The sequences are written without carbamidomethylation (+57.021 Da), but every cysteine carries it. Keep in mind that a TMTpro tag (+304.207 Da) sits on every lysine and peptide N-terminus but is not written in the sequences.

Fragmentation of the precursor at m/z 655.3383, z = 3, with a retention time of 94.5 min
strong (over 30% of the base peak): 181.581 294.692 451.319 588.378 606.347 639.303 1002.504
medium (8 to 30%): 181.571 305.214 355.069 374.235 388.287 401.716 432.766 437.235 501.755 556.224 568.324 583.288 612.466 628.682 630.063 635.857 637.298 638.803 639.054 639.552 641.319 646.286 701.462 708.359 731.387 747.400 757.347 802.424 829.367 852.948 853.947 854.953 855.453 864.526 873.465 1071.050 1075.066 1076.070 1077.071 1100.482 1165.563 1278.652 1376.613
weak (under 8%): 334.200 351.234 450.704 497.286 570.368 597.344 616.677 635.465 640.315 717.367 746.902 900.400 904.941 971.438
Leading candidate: S(ph)LEDAAEYIHK, probability 99%
Modifications: phosphorylation on S1
Elemental formula: C72[13C]14H137N16[15N]4O29P
Theoretical neutral mass: 1962.9949 Da
Precursor error: -0.9 ppm
Intensity explained: 46%
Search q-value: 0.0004
From protein: Ankycorbin (Rai14, Q9EP71)
Position in protein: 667-677
Taxon: Mus musculus
Measured neutral mass: 1962.993 Da
Stretches of unproven order: L2-D4
Peak labels:
- y1 +K, 451.32
- y2 +H, 588.38
- y2^2+, 294.69
- y3 +I, 701.46
- y3^2+, 351.23
- y4 +Y, 864.53
- y4^2+, 432.77
- y5^2+ +E, 497.29
- y7^2+ +AA, 568.32
- y10^2+ +LED, 746.90
- b4, 829.37
- b5 +A, 900.40
- b6 +A, 971.44
- b7 +E, 1100.48
- b10^2+ +YIH, 757.35
- y2-18, 570.37
- b4-98, 731.39
- b5-98, 802.42
- b6-98, 873.47
- b7-98, 1002.50
- b8-98, 1165.56
- b9-98, 1278.65
- b10-98^2+, 708.36
- cleaved tag, 305.21
- y10^2+ isotope, 747.40

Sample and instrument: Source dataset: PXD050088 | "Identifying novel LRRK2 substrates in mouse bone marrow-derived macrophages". Sampled organism(s): Mus musculus. Cells lysed in urea buffer, reduced, alkylated, digested with LysC and trypsin, TMTpro 16-plex labelled and pooled. Phosphopeptides enriched by sequential metal oxide affinity chromatography (SMOAC), basic reversed-phase fractionated, analysed on an Orbitrap Eclipse with HCD MS2 or SPS MS3. Sample details: material: bone marrow-derived macrophages. The protease used was trypsin. The mass spectrometer used was Orbitrap Eclipse, with CID as the fragmentation method.